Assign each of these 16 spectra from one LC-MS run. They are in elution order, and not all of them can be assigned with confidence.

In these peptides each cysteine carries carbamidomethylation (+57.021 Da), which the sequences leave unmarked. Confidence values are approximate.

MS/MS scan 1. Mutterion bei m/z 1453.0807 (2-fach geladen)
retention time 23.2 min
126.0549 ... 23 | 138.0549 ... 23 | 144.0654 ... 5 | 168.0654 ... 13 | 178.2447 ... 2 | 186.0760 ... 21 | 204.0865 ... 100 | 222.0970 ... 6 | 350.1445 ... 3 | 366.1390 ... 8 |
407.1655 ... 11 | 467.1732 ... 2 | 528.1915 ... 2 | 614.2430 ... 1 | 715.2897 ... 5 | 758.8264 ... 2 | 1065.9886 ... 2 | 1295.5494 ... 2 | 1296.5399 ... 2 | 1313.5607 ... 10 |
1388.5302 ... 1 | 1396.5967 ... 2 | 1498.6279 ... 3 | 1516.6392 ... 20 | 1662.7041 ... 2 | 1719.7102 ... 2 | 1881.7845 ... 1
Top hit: EAGQNVTFCCK plus an N-glycan near 1591 Da; its composition is open, taking the precursor as the M+1 isotope peak 0.90
Fragment annotation: HexNAc (204.09); HexNAc fragment (138.05); HexNAc-H2O (186.08); Y1 (1516.64); HexNAc-2H2O (168.07); Y0 (1313.56); HexHexNAc (366.14); HexNAc fragment (144.07); y5 (715.29); Y1+Fuc (1662.70); Hex2HexNAc (528.19); Y1^2+ (758.83); Y2 (1719.71); y3 (467.17); y4 (614.24); Y3 (1881.78)

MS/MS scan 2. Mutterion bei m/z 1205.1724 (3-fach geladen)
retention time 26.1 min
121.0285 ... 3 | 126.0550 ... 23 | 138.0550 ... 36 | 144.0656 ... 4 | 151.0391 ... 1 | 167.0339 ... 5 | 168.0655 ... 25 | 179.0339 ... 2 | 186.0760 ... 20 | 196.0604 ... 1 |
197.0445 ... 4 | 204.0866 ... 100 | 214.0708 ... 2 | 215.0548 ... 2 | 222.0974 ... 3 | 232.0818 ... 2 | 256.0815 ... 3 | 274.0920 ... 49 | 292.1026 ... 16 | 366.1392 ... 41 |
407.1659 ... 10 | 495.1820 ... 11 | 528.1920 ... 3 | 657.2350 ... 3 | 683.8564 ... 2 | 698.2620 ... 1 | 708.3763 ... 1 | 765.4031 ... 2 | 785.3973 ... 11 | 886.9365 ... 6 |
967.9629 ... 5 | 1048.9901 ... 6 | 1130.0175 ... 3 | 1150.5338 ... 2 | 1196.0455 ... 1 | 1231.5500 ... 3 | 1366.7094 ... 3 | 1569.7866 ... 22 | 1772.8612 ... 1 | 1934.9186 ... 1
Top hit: not identified

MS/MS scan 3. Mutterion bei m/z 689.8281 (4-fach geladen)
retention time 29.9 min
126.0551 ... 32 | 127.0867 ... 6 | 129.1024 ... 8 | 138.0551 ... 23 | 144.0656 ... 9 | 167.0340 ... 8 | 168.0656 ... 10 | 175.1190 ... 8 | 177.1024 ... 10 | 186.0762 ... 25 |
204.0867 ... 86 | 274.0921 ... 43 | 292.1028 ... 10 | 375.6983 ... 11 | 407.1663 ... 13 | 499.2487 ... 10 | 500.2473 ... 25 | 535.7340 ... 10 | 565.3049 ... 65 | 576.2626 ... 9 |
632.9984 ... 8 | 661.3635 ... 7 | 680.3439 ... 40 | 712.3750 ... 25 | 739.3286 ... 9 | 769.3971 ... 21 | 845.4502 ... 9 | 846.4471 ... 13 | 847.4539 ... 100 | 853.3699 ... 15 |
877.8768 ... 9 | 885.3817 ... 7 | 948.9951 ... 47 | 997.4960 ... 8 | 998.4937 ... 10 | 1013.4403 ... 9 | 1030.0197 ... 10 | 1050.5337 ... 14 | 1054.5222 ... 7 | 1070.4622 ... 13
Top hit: no confident match

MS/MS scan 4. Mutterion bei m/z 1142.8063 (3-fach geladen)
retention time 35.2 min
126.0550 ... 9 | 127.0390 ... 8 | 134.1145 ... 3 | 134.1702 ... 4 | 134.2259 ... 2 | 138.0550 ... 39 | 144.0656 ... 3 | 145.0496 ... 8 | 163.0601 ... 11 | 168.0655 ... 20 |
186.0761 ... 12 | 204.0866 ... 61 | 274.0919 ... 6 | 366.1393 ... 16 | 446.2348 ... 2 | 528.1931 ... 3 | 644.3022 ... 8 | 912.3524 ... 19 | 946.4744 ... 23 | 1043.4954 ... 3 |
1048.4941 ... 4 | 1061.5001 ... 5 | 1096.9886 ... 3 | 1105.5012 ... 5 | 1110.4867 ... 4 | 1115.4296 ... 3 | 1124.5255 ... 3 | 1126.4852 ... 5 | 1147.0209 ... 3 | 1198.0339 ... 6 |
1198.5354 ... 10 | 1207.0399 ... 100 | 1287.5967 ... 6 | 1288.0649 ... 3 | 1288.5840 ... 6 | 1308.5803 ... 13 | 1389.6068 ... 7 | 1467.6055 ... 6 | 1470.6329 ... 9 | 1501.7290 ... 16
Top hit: YRCNDTIPEDYETHQLR carrying about 1216 Da of N-glycan of unsettled composition 0.90
Fragment annotation: Y1^2+ (1207.04); HexNAc (204.09); HexNAc fragment (138.06); y7 (946.47); HexNAc-2H2O (168.07); HexHexNAc (366.14); y12 (1501.73); Y2^2+ (1308.58); HexNAc-H2O (186.08); Y4^2+ (1470.63); y10^2+ (644.30); Y3^2+ (1389.61); y10 (1287.60); Y0^2+ (1105.50); y8 (1061.50); HexNAc fragment (144.07); Hex2HexNAc (528.19); y8-H2O (1043.50)

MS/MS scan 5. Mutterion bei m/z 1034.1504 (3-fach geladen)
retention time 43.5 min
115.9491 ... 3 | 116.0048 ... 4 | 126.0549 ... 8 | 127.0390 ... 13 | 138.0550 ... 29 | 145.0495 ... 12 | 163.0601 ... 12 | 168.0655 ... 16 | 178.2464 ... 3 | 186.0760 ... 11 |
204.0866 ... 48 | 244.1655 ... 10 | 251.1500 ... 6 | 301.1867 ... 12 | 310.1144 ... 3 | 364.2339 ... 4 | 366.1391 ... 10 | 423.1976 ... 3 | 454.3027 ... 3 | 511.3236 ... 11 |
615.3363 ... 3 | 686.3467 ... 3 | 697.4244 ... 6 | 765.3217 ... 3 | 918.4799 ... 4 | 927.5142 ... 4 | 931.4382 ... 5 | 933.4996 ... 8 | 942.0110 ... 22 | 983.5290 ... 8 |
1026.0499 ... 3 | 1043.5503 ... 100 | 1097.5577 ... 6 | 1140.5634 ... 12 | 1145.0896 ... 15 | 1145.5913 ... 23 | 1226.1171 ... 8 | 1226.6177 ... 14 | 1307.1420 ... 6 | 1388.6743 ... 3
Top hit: LHINHNN[+1216.4229]LTESVGPLPK via the M+1 peak 0.90
Formula: C129H211N27O60 | Bond coverage: 8 of 16 | Protein: Lumican (LUM, P51884) | Protein positions: 121-137
Fragment annotation: Y1^2+ (1043.55); HexNAc (204.09); HexNAc fragment (138.06); Y2^2+ isotope (1145.59); Y0^2+ (942.01); HexNAc-2H2O (168.07); Y2^2+ (1145.09); Y3^2+ isotope (1226.62); HexNAc-H2O (186.08); y5 (511.32); y2 (244.17); HexHexNAc (366.14); Y3^2+ (1226.12); b2 (251.15); Y4^2+ (1307.14); y7 (697.42); y9 (927.51); b3 (364.23); y4 (454.30); b5 (615.34)

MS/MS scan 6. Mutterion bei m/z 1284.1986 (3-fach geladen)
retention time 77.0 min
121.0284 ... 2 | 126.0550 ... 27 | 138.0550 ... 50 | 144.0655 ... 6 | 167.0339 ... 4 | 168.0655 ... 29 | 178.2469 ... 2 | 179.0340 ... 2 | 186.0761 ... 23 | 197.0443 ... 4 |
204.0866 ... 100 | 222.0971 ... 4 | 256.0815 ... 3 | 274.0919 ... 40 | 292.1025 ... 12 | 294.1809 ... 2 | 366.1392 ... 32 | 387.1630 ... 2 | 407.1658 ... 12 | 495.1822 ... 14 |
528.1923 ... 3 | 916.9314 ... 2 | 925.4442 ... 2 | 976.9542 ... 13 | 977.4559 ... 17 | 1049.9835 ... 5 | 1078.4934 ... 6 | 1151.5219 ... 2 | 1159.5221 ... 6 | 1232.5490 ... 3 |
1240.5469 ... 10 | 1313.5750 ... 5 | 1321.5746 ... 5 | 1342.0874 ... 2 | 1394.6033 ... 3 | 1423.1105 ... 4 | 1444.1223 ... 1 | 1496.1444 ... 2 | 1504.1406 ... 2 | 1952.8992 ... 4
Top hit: DRDQPN[+2100.7615]VSAACLEFK 0.90
Formula: C154H248N28O83S | Precursor mass error: -0.7 ppm | Bond coverage: 3 of 14 | Protein: Cartilage intermediate layer protein 1 (CILP, O75339) | Protein positions: 995-1009
Fragment annotation: HexNAc (204.09); HexNAc fragment (138.06); NeuAc-H2O (274.09); HexHexNAc (366.14); HexNAc-2H2O (168.07); HexNAc-H2O (186.08); Y1^2+ isotope (977.46); Y1^2+ (976.95); NeuAc (292.10); Y4^2+ (1240.55); Y2^2+ (1078.49); Y3^2+ (1159.52); HexNAc fragment (144.07); Y1+Fuc^2+ (1049.98); Y5^2+ (1321.57); Y1 (1952.90); Hex2HexNAc (528.19); y2 (294.18); Y2+Fuc^2+ (1151.52); b3 (387.16); y8 (925.44)

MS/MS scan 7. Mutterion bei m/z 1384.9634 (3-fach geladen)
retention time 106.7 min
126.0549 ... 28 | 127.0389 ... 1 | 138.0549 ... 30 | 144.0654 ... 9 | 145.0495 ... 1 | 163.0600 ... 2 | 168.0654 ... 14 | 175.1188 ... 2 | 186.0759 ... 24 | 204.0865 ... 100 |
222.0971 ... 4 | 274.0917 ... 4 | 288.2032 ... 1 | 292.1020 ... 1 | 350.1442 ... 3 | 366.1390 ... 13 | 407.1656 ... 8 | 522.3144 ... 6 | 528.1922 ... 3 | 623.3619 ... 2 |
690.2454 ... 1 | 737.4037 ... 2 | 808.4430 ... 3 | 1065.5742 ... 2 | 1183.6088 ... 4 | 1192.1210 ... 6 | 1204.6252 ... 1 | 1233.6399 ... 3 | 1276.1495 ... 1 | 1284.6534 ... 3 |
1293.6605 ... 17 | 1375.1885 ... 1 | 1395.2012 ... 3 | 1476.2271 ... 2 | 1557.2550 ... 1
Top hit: LGLSFNSISAVDNGSLANTPHLR with an N-glycan of about 1769 Da, composition not settled, taking the precursor as the M+1 isotope peak 0.90
Fragment annotation: HexNAc (204.09); HexNAc fragment (138.05); HexNAc-H2O (186.08); Y1^2+ (1293.66); HexNAc-2H2O (168.07); HexHexNAc (366.14); HexNAc fragment (144.07); Y0^2+ (1192.12); y4 (522.31); Hex2HexNAc (528.19); y7 (808.44); Y2^2+ (1395.20); y6 (737.40); y5 (623.36); Y3^2+ (1476.23); y10 (1065.57); y1 (175.12); Y4^2+ (1557.26); y2 (288.20); b12 (1204.63)

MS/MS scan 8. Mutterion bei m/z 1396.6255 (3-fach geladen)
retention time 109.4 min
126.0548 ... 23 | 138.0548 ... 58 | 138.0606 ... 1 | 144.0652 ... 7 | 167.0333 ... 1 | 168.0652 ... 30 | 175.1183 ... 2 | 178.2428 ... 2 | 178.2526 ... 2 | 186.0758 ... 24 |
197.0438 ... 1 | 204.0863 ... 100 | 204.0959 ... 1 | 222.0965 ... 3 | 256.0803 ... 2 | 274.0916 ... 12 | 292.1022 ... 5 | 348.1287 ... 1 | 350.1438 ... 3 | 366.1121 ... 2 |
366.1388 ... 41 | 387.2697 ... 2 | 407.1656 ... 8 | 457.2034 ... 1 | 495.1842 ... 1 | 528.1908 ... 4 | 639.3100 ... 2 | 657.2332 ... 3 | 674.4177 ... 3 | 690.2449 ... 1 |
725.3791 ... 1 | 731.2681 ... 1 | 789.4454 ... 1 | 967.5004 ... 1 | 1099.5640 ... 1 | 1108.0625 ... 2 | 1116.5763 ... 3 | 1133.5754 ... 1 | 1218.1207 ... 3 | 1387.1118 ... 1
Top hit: LDAPTNLQFVN[+1954.7036]ETDSTVLVR via the M+1 peak 0.90
Formula: C172H280N32O87 | Bond coverage: 6 of 19 | Protein: Fibronectin (FN1, P02751) | Protein positions: 997-1016
Fragment annotation: HexNAc (204.09); HexNAc fragment (138.05); HexHexNAc (366.14); HexNAc-2H2O (168.07); HexNAc-H2O (186.08); NeuAc-H2O (274.09); HexNAc fragment (144.07); NeuAc (292.10); Hex2HexNAc (528.19); Y0^2+ (1116.58); HexHexNAcNeuAc (657.23); Y1^2+ (1218.12); y6 (674.42); y1 (175.12); y3 (387.27); y7 (789.45); b7 (725.38); b10 (1099.56); y10 (1133.58)

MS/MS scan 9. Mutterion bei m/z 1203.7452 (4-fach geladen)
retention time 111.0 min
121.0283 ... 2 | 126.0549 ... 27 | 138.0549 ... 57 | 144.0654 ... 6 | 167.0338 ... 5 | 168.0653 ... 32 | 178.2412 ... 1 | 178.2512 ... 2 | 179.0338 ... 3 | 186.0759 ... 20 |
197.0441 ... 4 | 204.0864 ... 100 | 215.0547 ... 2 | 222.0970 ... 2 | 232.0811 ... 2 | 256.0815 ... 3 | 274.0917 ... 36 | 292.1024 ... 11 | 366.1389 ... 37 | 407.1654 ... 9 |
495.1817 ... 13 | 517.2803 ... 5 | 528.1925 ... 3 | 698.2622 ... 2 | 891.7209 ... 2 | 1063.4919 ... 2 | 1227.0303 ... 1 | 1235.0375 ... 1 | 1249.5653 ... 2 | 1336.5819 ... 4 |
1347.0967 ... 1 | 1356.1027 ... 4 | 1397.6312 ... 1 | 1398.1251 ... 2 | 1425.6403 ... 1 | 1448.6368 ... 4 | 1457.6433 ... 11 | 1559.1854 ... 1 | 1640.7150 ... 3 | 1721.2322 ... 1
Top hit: none found

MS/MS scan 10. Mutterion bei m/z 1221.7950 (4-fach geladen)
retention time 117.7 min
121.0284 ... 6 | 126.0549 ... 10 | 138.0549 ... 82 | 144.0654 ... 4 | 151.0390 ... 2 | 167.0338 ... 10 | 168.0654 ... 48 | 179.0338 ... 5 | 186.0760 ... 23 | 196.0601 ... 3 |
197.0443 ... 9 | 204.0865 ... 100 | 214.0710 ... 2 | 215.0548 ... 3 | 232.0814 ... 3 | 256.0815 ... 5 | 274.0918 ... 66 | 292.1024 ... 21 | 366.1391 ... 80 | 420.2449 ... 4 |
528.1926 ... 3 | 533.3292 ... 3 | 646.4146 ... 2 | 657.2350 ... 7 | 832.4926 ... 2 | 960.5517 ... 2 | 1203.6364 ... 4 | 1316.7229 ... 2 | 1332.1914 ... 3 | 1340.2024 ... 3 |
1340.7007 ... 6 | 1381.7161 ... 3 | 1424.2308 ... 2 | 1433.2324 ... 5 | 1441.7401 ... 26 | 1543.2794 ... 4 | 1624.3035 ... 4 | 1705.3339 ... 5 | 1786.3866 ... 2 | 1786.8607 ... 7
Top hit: MVSHHN[+2204.7724]LTTGATLINEQWLLTTAK 0.90
Formula: C202H327N39O97S | Precursor mass error: -1.3 ppm | Bond coverage: 7 of 23
Fragment annotation: HexNAc (204.09); HexNAc fragment (138.05); HexHexNAc (366.14); NeuAc-H2O (274.09); HexNAc-2H2O (168.07); Y1^2+ (1441.74); HexNAc-H2O (186.08); NeuAc (292.10); HexHexNAcNeuAc (657.24); Y0^2+ isotope (1340.70); Y4^2+ (1705.33); y10 (1203.64); Y2^2+ (1543.28); Y3^2+ (1624.30); y4 (420.24); HexNAc fragment (144.07); Y0^2+ (1340.20); Hex2HexNAc (528.19); y5 (533.33); y7 (832.49); y6 (646.41); y11 (1316.72); y8 (960.55)

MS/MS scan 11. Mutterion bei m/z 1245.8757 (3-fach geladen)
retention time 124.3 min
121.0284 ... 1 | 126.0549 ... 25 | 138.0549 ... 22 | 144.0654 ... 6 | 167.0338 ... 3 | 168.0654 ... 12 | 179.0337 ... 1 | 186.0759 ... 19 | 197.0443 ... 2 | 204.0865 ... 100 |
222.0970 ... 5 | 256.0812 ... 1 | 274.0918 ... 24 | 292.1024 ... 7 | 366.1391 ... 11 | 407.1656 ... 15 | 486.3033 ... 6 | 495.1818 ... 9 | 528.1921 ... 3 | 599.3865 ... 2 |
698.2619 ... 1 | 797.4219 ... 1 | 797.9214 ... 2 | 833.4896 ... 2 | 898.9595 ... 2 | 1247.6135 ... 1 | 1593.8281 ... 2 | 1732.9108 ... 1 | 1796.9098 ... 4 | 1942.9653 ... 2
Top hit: M[+15.9949]IEN[+2141.7880]GSLSFLPTLR 0.90
Formula: C153H251N25O79S | Precursor mass error: -1.6 ppm | Bond coverage: 3 of 13 | Protein: Biglycan (BGN, P21810) | Protein positions: 267-280
Fragment annotation: HexNAc (204.09); NeuAc-H2O (274.09); HexNAc fragment (138.05); HexNAc-H2O (186.08); HexNAc-2H2O (168.07); HexHexNAc (366.14); NeuAc (292.10); HexNAc fragment (144.07); y4 (486.30); Y1 (1796.91); Hex2HexNAc (528.19); Y1^2+ (898.96); y7 (833.49); Y0^2+ isotope (797.92); y5 (599.39); Y1+Fuc (1942.97); Y0 (1593.83); Y0^2+ (797.42)

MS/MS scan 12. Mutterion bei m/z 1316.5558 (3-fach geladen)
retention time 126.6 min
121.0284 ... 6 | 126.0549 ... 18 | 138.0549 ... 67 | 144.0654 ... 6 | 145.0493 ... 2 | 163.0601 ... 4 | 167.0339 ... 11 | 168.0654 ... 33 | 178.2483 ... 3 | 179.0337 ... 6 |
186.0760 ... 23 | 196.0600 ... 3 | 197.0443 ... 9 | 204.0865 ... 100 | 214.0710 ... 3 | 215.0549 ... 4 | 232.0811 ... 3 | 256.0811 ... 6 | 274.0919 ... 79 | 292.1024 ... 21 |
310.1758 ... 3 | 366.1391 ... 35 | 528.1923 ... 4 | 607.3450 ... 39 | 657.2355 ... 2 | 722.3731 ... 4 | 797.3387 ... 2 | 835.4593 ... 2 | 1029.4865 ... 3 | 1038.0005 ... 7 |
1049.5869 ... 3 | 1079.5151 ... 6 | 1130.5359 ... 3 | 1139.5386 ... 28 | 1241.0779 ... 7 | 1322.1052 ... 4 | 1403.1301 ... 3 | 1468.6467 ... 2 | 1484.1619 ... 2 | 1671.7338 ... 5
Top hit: YFWYHN[+1872.6505]DTLLDPSLYK 0.90
Formula: C172H251N25O80 | Precursor mass error: +2.9 ppm | Bond coverage: 6 of 15 | Protein: Cartilage intermediate layer protein 1 (CILP, O75339) | Protein positions: 341-356
Fragment annotation: HexNAc (204.09); NeuAc-H2O (274.09); HexNAc fragment (138.05); y5 (607.35); HexHexNAc (366.14); HexNAc-2H2O (168.07); Y1^2+ (1139.54); HexNAc-H2O (186.08); NeuAc (292.10); Y2^2+ (1241.08); Y0^2+ (1038.00); HexNAc fragment (144.07); Y3^2+ (1322.11); Hex2HexNAc (528.19); y6 (722.37); y2 (310.18); Y4^2+ (1403.13); y9 (1049.59); Y5^2+ (1484.16); b5 (797.34); y7 (835.46); b11 (1468.65); HexHexNAcNeuAc (657.24)

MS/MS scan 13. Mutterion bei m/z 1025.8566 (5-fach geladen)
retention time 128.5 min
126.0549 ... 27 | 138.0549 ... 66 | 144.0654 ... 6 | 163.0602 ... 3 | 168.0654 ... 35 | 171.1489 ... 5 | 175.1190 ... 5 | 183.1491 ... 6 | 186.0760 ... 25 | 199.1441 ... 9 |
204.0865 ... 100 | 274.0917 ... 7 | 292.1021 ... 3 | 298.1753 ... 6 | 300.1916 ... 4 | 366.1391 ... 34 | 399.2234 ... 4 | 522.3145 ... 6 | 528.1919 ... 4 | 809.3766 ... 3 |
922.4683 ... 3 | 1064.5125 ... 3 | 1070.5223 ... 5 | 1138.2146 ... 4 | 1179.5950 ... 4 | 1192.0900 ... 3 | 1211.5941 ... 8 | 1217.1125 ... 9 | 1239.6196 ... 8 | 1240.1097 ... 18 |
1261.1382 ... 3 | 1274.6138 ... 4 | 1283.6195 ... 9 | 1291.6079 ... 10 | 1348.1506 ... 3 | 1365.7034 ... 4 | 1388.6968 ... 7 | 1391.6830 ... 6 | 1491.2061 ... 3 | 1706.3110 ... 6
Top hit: not identified

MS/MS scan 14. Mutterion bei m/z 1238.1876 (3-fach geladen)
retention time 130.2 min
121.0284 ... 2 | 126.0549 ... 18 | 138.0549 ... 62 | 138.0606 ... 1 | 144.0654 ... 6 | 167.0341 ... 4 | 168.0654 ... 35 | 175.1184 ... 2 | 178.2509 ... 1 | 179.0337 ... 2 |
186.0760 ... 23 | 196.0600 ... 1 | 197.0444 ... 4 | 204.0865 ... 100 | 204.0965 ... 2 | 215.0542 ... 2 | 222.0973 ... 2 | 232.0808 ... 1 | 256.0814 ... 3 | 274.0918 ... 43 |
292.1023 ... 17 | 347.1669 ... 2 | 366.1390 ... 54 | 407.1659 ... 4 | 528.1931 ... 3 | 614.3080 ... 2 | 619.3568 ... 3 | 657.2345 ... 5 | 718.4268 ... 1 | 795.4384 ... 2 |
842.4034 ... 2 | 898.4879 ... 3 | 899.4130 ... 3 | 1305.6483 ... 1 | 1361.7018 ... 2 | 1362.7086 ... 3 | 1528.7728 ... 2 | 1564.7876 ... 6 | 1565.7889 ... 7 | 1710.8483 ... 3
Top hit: N[+2350.8304]ASEIEVPFVTR 0.90
Formula: C150H242N22O85 | Precursor mass error: +3.2 ppm | Bond coverage: 3 of 11 | Protein: Glia-derived nexin (SERPINE2, P07093) | Protein positions: 118-129
Fragment annotation: HexNAc (204.09); HexNAc fragment (138.05); HexHexNAc (366.14); NeuAc-H2O (274.09); HexNAc-2H2O (168.07); HexNAc-H2O (186.08); NeuAc (292.10); Y1 isotope (1565.79); Y1 (1564.79); HexNAc fragment (144.07); HexHexNAcNeuAc (657.23); y5 (619.36); Hex2HexNAc (528.19); Y1+Fuc (1710.85); Y0 isotope (1362.71); y1 (175.12); Y0 (1361.70); y6 (718.43)

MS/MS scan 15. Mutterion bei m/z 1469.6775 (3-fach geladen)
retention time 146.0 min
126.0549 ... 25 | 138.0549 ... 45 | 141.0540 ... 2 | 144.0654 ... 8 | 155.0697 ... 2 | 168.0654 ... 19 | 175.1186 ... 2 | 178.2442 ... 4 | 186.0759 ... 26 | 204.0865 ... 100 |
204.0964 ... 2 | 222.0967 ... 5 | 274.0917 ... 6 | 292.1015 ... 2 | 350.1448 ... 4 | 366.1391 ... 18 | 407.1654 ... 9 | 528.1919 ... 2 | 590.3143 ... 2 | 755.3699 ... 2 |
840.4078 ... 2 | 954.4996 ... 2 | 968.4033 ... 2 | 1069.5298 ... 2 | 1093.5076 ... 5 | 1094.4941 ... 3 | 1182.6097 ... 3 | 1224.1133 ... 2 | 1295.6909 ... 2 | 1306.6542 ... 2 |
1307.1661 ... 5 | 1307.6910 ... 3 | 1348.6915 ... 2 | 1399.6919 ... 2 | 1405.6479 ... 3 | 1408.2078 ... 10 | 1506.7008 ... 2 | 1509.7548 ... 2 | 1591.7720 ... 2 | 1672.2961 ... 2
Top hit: AFEN[+1792.6508]VTDLQWLILDHNLLENSK via the M+2 peak 0.90
Formula: C187H294N36O85 | Bond coverage: 5 of 21 | Protein: Lumican (LUM, P51884) | Protein positions: 85-106
Fragment annotation: HexNAc (204.09); HexNAc fragment (138.05); HexNAc-H2O (186.08); HexNAc-2H2O (168.07); HexHexNAc (366.14); Y1^2+ (1408.21); HexNAc fragment (144.07); NeuAc-H2O (274.09); y10 (1182.61); Hex2HexNAc (528.19); NeuAc (292.10); y8 (954.50); y9 (1069.53); y11 (1295.69); Y2^2+ (1509.75); y5 (590.31)

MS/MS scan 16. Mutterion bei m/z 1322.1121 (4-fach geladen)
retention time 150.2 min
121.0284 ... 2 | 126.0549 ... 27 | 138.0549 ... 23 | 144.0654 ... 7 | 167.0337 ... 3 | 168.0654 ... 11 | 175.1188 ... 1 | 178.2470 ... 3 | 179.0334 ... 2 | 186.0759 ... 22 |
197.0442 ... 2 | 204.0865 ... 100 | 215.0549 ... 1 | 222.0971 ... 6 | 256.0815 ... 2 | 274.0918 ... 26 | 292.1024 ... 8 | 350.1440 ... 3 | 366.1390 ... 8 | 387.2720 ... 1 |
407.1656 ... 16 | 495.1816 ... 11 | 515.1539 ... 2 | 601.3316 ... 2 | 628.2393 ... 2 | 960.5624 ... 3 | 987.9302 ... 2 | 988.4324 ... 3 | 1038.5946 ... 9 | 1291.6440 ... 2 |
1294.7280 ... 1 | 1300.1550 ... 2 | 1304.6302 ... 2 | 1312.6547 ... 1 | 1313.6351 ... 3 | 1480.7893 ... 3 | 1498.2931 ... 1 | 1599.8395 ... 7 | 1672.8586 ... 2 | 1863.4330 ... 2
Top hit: no reliable match

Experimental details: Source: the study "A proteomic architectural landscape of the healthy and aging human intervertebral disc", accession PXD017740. The origin of the sample is Homo sapiens. The sample: material: intervertebral disc; extract: 4M guanidine hydrochloride extract, tryptic peptides; fraction: high pH reversed-phase fraction 2. The protease used was trypsin. How were the spectra acquired? On Orbitrap Fusion Lumos, using HCD.